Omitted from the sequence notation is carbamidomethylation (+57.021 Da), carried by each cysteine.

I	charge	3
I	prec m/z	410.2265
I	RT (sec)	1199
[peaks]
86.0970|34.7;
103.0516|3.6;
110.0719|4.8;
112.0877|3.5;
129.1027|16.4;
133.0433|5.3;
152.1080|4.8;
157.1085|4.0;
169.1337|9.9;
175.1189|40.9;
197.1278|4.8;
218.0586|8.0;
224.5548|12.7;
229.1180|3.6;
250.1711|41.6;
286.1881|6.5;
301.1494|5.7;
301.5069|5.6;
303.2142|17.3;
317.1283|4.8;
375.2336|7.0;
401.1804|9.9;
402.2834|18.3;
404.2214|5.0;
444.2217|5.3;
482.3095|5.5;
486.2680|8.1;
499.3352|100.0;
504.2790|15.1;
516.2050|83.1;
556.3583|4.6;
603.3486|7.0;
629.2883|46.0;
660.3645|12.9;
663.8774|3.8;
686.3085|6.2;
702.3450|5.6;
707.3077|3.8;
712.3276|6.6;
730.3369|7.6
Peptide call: DREDLTPVKR, 99%
Modified residues: none
Monoisotopic mass: 1227.6571 Da
Precursor mass error: +0.4 ppm
Observed mass: 1227.658 Da
Annotated peaks:
  86.0970 immonium L/I
  112.0877 immonium R-NH3
  152.1080 y2++
  157.1085 y1-H2O
  169.1337 int(PV-CO)
  175.1189 y1
  197.1278 int(PV)
  229.1180 int(DL)
  250.1711 y4++
  286.1881 y2-NH3
  303.2142 y2
  401.1804 b3
  402.2834 y3
  404.2214 precursor-H2O+++
  482.3095 y4-NH3
  499.3352 y4
  516.2050 b4
  629.2883 b5
  702.3450 a6
  712.3276 b6-H2O
  730.3369 b6
Probably co-isolated: CGVEVTR/2 at m/z 410.70, with b2 218.0586, b3 317.1283, y3 375.2336, y4 504.2790, y5 603.3486, y6 660.3645

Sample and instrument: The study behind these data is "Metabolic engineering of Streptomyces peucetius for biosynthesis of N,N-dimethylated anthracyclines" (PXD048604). Species of origin: Streptomyces peucetius subsp. caesius. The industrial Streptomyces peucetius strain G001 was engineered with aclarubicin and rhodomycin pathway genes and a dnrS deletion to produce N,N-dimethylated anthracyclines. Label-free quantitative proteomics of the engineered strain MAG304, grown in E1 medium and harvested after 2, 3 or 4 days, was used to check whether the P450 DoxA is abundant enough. The peptides result from digestion with trypsin. Note that the data were acquired on Q Exactive HF with HCD fragmentation.